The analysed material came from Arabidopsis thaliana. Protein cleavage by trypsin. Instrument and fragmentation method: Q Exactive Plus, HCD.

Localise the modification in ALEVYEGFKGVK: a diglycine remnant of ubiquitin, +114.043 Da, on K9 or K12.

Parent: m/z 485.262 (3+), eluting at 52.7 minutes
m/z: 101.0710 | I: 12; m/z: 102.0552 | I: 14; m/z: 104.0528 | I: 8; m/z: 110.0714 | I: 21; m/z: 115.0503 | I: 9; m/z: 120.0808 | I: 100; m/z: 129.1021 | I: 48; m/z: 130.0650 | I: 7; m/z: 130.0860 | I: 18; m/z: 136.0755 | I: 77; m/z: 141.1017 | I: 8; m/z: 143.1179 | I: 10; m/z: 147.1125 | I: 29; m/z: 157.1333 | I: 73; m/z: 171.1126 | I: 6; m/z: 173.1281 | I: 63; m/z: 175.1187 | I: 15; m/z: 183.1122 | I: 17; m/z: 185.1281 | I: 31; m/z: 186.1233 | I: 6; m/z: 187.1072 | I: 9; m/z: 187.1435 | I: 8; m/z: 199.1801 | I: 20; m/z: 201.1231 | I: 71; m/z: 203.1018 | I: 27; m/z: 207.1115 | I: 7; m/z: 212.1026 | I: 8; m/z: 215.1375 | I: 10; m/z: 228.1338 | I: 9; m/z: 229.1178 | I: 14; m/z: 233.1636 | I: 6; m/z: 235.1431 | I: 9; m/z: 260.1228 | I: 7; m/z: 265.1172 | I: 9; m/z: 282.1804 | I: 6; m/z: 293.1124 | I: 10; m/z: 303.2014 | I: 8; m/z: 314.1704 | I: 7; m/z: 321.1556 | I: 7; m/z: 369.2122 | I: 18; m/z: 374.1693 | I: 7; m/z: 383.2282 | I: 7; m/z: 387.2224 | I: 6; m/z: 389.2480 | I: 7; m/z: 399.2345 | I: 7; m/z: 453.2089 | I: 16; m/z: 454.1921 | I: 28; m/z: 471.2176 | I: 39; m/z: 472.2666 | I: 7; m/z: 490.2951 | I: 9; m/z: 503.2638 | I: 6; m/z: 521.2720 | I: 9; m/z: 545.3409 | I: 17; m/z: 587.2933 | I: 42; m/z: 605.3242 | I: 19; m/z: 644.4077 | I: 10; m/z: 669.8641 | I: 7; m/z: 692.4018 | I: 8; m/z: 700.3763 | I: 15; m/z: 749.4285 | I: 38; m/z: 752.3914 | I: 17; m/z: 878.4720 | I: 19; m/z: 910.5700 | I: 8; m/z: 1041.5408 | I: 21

K9 is the site: ALEVYEGFK(+114.04)GVK. For y1 at 147.1125 and y3 at 303.2014, K9 gives a match and placement on K12 gives none.

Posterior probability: 99%
Identified fragments: 102.06: immonium E; 120.08: immonium F; 129.10: y1-H2O; 130.09: y1-NH3; 136.08: immonium Y; 147.11: y1; 157.13: a2; 185.13: b2; 303.20: y3; 314.17: b3; 399.23: internal-K(+114.04)GV; 521.27: y8++; 545.34: y4; 692.40: y5; 749.43: y6; 878.47: y7; 1041.54: y8